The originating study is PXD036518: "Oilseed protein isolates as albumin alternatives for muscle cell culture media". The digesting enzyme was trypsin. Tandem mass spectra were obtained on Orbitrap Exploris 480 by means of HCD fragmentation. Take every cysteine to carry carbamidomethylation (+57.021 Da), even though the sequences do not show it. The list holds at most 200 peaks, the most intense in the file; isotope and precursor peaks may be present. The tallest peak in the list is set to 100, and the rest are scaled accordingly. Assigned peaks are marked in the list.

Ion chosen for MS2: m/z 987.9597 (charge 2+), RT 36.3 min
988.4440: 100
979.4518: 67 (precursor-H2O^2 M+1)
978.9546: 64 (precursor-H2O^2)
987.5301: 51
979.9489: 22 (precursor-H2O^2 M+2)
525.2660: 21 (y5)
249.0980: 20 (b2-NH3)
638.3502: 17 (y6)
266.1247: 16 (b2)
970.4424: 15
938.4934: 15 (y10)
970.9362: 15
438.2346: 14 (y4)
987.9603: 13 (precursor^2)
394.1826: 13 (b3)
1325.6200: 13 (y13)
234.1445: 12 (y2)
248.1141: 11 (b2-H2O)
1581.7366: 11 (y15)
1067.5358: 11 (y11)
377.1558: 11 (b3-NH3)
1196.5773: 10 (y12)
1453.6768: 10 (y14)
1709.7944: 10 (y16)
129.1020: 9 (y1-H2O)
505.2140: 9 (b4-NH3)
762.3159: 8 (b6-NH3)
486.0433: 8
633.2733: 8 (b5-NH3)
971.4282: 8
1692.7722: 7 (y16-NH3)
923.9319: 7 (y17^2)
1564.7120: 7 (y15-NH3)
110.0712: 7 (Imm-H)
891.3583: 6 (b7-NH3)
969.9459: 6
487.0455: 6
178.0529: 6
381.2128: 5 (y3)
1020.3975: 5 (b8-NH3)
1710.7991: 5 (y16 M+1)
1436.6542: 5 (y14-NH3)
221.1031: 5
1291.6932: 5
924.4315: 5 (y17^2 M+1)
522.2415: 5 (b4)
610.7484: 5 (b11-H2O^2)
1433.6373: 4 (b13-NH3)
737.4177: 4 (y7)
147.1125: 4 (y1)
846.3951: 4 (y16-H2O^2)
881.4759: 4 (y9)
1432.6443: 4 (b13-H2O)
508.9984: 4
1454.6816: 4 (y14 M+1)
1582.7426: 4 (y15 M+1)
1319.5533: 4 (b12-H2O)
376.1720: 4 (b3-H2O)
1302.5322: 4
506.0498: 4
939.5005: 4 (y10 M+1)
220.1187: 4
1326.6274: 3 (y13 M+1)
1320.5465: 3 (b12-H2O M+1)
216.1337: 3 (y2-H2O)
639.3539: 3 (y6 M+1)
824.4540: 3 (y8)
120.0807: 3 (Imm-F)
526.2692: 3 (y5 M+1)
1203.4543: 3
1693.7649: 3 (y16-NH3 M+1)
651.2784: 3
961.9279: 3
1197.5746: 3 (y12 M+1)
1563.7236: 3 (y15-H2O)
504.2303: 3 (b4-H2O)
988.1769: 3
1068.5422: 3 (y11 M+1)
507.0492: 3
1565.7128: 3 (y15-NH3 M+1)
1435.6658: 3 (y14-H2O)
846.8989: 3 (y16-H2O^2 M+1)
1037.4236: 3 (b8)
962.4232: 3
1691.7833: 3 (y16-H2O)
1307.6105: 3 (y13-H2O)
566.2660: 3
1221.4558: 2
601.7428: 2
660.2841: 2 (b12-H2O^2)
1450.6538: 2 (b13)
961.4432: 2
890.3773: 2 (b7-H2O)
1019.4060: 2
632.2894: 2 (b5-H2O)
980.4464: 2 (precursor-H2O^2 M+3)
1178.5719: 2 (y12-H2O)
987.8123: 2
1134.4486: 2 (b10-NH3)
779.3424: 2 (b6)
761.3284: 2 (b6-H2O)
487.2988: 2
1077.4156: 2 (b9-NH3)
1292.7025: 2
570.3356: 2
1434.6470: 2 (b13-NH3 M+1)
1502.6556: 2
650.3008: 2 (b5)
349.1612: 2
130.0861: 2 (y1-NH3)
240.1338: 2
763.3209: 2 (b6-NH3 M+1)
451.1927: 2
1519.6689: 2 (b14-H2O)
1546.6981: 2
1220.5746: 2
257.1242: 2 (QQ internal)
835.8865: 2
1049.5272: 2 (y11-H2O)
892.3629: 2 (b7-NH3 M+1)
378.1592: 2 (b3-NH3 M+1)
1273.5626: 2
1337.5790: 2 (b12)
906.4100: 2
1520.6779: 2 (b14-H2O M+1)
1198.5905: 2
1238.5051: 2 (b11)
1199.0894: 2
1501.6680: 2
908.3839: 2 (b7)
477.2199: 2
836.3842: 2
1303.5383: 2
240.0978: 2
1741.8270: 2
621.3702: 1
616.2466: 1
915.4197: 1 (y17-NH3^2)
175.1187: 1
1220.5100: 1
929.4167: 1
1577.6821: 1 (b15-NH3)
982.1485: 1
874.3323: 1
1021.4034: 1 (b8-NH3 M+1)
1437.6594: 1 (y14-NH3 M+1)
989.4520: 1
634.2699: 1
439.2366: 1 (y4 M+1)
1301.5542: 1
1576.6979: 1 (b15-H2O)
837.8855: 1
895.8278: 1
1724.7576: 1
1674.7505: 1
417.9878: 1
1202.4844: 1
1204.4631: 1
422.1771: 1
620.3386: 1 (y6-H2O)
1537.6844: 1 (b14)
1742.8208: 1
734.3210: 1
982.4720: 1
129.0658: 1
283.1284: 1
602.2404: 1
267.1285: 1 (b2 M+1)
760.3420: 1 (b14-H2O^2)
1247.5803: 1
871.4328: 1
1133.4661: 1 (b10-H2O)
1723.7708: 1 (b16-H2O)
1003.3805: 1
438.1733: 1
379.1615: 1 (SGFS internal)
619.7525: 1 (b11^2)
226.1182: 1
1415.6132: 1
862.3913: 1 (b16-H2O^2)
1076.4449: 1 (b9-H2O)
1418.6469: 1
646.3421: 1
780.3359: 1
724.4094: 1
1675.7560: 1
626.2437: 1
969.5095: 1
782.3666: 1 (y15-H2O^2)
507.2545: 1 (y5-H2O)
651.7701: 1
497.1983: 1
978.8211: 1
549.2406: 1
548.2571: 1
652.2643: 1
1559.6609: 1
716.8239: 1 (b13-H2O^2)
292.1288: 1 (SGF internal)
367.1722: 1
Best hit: QHQQQEEEGGSVLSGFSK - 99%
PTMs: none
Theoretical neutral mass: 1973.9079 Da
Intensity explained: 65%
Species: Glycine max
Observed mass: 1973.905 Da